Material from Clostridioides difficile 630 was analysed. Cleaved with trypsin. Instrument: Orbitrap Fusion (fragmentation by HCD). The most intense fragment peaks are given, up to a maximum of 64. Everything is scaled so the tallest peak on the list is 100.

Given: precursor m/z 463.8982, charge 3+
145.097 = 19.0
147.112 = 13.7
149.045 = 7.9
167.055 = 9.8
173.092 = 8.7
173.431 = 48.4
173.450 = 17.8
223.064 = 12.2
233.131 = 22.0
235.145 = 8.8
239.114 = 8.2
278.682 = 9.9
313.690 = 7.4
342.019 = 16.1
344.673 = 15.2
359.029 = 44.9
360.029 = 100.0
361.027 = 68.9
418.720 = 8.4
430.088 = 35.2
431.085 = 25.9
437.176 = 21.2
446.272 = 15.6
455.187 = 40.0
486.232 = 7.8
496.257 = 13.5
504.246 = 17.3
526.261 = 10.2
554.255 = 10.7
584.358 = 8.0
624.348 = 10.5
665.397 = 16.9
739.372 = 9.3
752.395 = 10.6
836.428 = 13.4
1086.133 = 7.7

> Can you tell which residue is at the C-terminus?
Lysine, i.e. K.

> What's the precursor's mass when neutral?
1388.673 Da, found by subtracting 1.00728 from the m/z and multiplying the difference by 3.

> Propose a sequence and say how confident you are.
HTTDVPDKYWK
Reliability: very strong, 99%

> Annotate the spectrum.
y1 147.112 | b2 239.114 | y6 2+ 418.720 | b4-H2O 437.176 | b4 455.187 | y3 496.257 | internal-PDKY 504.246 | a5 526.261 | b5 554.255 | y4 624.348 | y5 739.372 | y6 836.428

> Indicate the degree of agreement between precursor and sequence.
The m/z should be 463.8981 in theory, so the error is +0.2 ppm.